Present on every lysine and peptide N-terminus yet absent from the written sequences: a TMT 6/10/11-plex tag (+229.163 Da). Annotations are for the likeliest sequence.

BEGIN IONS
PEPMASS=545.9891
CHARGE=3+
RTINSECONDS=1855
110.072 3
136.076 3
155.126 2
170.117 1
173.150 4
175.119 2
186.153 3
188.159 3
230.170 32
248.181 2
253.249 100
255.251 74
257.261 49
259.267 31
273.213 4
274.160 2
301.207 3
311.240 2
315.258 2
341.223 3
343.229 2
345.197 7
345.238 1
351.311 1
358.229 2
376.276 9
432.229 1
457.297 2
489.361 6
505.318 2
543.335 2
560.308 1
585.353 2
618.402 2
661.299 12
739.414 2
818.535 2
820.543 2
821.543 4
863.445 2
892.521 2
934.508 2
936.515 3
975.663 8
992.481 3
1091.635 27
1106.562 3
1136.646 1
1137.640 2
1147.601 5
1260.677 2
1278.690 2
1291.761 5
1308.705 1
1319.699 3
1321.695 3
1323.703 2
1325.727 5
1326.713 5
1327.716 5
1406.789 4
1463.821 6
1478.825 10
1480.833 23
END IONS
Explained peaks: 230.170 -> whole tag; 345.197 -> b1; 376.276 -> y1; 432.229 -> b2; 489.361 -> y2; 618.402 -> y3; 661.299 -> b4; 975.663 -> y4; 1147.601 -> b6; 1260.677 -> b7; 1291.761 -> y7
First choice: DSNDKELK [90%]
Modified residues: only the fixed ones | Chemical formula: C62[13C]12H125N14[15N]3O23 | Precursor error: +0.4 ppm | Share of listed intensity explained: 17% | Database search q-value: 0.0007 | Protein match: Endoplasmin homolog (KIW84_060072, A0A9D4VYL1) | Protein positions: 633-640 | Organism: Pisum sativum | Order not fixed by the main ion series: N3-D4

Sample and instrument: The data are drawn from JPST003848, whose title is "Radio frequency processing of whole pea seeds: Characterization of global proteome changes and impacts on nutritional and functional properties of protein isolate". Species sampled: Lathyrus oleraceus subsp. oleraceus. Conditions of this sample: material: seed protein isolate. The digestion used trypsin. Mass spectrometer: Q Exactive.